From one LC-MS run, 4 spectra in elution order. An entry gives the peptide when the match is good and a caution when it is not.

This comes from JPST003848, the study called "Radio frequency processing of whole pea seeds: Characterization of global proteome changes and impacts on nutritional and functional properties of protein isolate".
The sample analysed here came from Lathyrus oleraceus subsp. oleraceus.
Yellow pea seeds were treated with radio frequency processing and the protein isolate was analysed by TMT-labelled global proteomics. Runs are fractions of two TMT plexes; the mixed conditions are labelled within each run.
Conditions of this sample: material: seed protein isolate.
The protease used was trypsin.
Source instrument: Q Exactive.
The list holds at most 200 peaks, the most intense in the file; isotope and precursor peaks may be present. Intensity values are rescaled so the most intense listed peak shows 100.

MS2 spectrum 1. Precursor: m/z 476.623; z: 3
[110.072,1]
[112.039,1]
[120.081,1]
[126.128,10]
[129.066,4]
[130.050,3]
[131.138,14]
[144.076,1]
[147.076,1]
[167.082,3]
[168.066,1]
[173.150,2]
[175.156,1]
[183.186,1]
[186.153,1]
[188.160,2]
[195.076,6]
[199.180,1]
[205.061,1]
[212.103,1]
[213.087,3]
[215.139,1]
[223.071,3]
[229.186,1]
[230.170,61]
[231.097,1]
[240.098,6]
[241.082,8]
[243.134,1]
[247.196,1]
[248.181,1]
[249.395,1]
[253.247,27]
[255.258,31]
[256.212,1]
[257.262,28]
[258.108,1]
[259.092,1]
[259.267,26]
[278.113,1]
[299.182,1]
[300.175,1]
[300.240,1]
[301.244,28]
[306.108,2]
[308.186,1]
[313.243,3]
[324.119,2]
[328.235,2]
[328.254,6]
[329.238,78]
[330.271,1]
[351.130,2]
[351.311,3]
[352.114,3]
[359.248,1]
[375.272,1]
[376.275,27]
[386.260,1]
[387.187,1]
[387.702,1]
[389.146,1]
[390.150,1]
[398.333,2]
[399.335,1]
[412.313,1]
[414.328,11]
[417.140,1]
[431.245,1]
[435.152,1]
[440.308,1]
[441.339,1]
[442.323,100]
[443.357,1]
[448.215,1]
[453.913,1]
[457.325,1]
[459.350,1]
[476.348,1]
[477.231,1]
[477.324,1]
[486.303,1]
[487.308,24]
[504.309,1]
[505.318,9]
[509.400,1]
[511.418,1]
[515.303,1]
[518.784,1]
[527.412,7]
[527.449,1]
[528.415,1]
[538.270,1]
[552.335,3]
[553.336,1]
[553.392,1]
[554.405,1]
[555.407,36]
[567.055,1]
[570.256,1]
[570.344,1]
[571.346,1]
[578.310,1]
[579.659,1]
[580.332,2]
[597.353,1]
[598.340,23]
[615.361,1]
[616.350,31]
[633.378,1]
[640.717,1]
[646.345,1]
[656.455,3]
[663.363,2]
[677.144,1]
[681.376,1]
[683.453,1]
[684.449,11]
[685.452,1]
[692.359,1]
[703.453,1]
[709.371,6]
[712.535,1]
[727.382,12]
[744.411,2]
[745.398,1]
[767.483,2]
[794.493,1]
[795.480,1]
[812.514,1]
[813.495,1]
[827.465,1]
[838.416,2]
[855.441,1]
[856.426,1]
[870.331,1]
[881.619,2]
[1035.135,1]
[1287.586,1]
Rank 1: [TMT6plex]-VLLEE[Dehydrated]QEK[TMT6plex]
Confidence in the match: 0.80
Next best: [TMT6plex]-VLLEEQE[Dehydrated]K[TMT6plex] - 0.05
These differ only in where the modification sits.
Matched peaks (top candidate): reporter ion 126.128 | reporter ion 131.138 | internal E[Dehydrated]Q-CO 212.103 | internal EE[Dehydrated]-CO 213.087 | internal LE-CO 215.139 | internal EE[Dehydrated]-H2O 223.071 | intact tag 230.170 | internal E[Dehydrated]Q 240.098 | internal EE[Dehydrated] 241.082 | internal LE 243.134 | internal QE 258.108 | a1 301.244 | y3-H2O++ 308.186 | b1 329.238 | y1-NH3 359.248 | y1 376.275 | a2 414.328 | b2 442.323 | y2-H2O 487.308 | y2 505.318 | a3 527.412 | a3 13C 528.415 | b3 555.407 | y3-H2O 615.361 | y3-NH3 616.350 | y3 633.378 | a4 656.455 | b4 684.449 | b4 13C 685.452 | y4-NH3 727.382 | y4 744.411 | a5 767.483 | b5 795.480 | y5-H2O 855.441 | y5-NH3 856.426

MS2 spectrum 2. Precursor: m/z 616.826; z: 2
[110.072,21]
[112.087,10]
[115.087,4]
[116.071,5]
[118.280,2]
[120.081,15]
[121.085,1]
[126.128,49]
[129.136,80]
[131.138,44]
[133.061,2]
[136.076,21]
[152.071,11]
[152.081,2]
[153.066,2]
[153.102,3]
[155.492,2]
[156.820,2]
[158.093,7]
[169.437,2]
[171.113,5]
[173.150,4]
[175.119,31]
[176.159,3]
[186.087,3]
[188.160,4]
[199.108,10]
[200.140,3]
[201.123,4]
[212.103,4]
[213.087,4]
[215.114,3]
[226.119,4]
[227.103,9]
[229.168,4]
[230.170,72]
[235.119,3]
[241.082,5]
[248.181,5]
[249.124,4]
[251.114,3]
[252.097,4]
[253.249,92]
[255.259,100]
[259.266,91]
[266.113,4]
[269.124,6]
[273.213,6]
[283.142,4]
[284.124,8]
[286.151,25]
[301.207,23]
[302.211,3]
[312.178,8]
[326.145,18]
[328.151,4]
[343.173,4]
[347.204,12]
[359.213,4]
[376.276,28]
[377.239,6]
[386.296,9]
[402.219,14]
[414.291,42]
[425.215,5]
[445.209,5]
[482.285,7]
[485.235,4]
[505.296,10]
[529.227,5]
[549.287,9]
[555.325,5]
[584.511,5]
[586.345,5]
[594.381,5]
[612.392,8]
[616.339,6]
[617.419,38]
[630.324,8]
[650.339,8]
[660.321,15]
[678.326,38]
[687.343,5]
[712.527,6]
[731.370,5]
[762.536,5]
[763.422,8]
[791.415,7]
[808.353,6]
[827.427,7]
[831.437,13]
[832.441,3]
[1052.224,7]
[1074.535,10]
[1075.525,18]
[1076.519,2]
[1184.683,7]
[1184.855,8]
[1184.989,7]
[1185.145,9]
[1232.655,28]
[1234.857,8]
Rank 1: [TMT6plex]-GDFELVGQ[Ammonia-loss]R
Confidence in the match: 0.75
Matched peaks: immonium R-NH3 112.087 | immonium F 120.081 | immonium F 13C 121.085 | reporter ion 126.128 | reporter ion 129.136 | reporter ion 131.138 | y1-NH3 158.093 | y1 175.119 | intact tag 230.170 | y2-NH3 269.124 | y2 286.151 | y3-NH3 326.145 | y3 343.173 | b2 402.219 | y4-NH3 425.215 | b3 549.287 | y5 555.325 | a4 650.339 | b4-H2O 660.321 | b4 678.326 | a5 763.422 | b5 791.415 | y7 831.437 | y7 13C 832.441 | parent 1232.655

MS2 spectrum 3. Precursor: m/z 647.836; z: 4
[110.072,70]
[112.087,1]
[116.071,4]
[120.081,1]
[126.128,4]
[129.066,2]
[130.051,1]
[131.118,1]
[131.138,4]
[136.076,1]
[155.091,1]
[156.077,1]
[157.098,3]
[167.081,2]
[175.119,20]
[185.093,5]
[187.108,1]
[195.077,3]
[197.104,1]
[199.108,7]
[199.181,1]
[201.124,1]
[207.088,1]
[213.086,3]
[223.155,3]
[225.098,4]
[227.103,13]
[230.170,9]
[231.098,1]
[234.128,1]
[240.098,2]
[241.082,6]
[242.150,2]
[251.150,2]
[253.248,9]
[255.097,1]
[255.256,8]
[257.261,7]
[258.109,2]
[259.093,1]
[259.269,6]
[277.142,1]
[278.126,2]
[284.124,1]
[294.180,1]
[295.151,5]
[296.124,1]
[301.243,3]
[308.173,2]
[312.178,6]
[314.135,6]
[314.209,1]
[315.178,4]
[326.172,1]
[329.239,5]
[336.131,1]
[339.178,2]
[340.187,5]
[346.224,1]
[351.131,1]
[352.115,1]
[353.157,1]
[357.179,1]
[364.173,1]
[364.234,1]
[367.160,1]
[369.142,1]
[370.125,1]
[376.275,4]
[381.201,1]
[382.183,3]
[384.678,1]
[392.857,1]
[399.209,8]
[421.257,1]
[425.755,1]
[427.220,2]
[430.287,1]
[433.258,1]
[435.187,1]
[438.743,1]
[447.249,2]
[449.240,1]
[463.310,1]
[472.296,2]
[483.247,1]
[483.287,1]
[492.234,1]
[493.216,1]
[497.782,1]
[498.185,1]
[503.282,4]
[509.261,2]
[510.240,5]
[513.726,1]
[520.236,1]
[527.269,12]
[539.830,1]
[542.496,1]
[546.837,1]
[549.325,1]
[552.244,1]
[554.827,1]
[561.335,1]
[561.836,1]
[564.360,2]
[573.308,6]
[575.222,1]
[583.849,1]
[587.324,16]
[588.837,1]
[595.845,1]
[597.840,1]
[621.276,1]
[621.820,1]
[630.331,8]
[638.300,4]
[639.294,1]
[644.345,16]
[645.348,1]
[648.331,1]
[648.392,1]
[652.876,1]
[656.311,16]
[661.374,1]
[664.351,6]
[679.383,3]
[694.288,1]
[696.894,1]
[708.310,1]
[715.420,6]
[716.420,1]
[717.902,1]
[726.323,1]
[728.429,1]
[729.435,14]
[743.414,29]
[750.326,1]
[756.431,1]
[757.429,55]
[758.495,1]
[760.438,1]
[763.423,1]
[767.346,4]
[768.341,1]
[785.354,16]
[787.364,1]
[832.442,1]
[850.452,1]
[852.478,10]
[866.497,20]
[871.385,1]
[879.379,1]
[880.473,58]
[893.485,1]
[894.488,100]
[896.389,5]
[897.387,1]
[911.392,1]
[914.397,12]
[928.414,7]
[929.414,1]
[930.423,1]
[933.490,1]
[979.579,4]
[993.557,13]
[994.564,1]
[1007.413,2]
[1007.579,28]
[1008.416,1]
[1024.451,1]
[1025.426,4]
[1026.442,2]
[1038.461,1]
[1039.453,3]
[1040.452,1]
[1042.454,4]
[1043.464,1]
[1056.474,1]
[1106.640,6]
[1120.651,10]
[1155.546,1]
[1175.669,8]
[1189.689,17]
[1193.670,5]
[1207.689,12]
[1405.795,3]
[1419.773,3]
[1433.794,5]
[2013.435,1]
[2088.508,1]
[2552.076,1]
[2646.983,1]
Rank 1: [TMT6plex]-VE[Methyl]DGLHIISPELQEEEQSHR
Confidence in the match: 0.80
Next best: [TMT6plex]-VED[Methyl]GLHIISPELQEEEQSHR - 0.05
These differ only in where the modification sits.
Matched peaks (top candidate): immonium H 110.072 | immonium R-NH3 112.087 | reporter ion 126.128 | reporter ion 131.138 | internal SP-CO 157.098 | internal SP-H2O 167.081 | y1 175.119 | internal SP 185.093 | internal SH-CO 197.104 | internal PE-CO 199.108 | internal IS 201.124 | internal SH-H2O 207.088 | internal LH-CO 223.155 | internal SH 225.098 | internal PE 227.103 | intact tag 230.170 | internal E[Methyl]D-CO 231.098 | internal QE-H2O 240.098 | internal E[Methyl]D-H2O 241.082 | internal LQ 242.150 | internal LH 251.150 | internal QE 258.109 | internal E[Methyl]D 259.093 | y2-NH3 295.151 | internal SPE-H2O 296.124 | a1 301.243 | internal GLH 308.173 | y2 312.178 | internal SPE 314.135 | internal IIS 314.209 | b1 329.239 | internal PEL 340.187 | internal QSH 353.157 | internal LHI 364.234 | y3-H2O 381.201 | y3-NH3 382.183 | y3 399.209 | internal GLHI 421.257 | internal ISPE 427.220 | b6-H2O++ 438.743 | b2 472.296 | y4-H2O 509.261 | y4-NH3 510.240 | y4 527.269 | b3 587.324 | y5-H2O 638.300 | b4 644.345 | b4 13C 645.348 | b10++ 652.876 | y5 656.311 | y12-NH3++ 726.323 | a5 729.435 | b5 757.429 | y6-H2O 767.346 | y6 785.354 | a6 866.497 | b14-H2O++ 893.485 | b6 894.488 | y7-H2O 896.389 | y7-H2O 13C 897.387 | y7 914.397 | a7 979.579 | b7 1007.579 | y8-H2O 1024.451 | y8-NH3 1025.426 | y8 1042.454 | y8 13C 1043.464 | b8 1120.651 | y9 1155.546 | b9 1207.689 | a11 1405.795 | b11 1433.794

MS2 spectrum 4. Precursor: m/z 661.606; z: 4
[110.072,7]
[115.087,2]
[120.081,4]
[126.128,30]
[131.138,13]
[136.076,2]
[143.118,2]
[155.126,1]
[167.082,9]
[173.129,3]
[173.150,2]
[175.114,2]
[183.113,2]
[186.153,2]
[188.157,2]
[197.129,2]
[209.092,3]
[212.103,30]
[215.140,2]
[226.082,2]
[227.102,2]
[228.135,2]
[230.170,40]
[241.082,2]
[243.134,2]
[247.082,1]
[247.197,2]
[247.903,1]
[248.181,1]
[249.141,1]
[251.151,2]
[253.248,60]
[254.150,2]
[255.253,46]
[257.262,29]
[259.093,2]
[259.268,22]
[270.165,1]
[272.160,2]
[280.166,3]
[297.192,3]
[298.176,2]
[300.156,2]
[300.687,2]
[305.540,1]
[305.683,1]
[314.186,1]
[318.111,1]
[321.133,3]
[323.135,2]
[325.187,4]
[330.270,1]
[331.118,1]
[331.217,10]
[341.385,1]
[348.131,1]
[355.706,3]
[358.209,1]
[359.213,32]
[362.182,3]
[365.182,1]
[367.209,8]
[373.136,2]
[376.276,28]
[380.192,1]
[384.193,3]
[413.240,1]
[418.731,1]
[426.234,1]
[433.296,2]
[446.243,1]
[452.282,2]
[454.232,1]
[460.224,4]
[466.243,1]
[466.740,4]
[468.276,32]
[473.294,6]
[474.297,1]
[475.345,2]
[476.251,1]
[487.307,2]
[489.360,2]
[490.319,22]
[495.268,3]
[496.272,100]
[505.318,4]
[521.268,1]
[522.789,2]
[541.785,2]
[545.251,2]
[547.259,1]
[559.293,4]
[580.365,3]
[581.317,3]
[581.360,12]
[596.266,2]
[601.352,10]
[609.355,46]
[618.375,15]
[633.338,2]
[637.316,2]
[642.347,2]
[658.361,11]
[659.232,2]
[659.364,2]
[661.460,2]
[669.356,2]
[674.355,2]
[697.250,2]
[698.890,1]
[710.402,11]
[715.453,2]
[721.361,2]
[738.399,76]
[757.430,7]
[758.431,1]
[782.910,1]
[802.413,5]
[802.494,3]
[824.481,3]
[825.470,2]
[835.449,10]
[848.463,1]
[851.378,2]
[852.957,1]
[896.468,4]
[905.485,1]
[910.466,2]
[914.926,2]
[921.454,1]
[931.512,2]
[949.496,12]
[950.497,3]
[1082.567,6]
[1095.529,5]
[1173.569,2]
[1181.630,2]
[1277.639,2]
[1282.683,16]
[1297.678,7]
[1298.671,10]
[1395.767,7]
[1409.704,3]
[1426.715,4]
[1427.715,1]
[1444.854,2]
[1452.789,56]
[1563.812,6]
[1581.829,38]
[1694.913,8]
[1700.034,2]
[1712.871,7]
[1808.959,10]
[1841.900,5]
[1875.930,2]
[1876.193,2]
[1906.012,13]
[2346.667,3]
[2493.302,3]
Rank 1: [TMT6plex]-EHLEPNLEGLTVEEAIQNK[TMT6plex] with a sodium ion in place of a proton (+21.982 Da) (unlocalised)
Confidence in the match: 0.90
Matched peaks: immonium H 110.072 | reporter ion 126.128 | reporter ion 131.138 | internal LT-H2O 197.129 | internal EP-H2O 209.092 | internal PN 212.103 | internal LT 215.140 | internal EP 227.102 | internal NL 228.135 | intact tag 230.170 | internal LE 243.134 | internal HL 251.151 | internal GLT-H2O 254.150 | internal GLT 272.160 | internal LEG 300.156 | internal PNL 325.187 | a1 331.217 | b1 359.213 | internal HLE-H2O 362.182 | y1 376.276 | internal HLE 380.192 | internal LEGL 413.240 | internal LEPN 454.232 | b6-H2O++ 466.243 | b6-NH3++ 466.740 | a2 468.276 | y2-NH3 473.294 | y2-NH3 13C 474.297 | y2 490.319 | b2 496.272 | b7-H2O++ 522.789 | y7++ 541.785 | a3 581.360 | y3-NH3 601.352 | b3 609.355 | y3 618.375 | a4 710.402 | b4 738.399 | y12-NH3++ 782.910 | y5 802.494 | b5 835.449 | y14-NH3++ 896.468 | b14++ 921.454 | b6 949.496 | b6 13C 950.497 | y7 1082.567 | y8 1181.630 | y9 1282.683 | y10 1395.767 | y11 1452.789 | y12-H2O 1563.812 | y12 1581.829 | y13 1694.913 | b13 1712.871 | y14 1808.959 | b14 1841.900 | y15 1906.012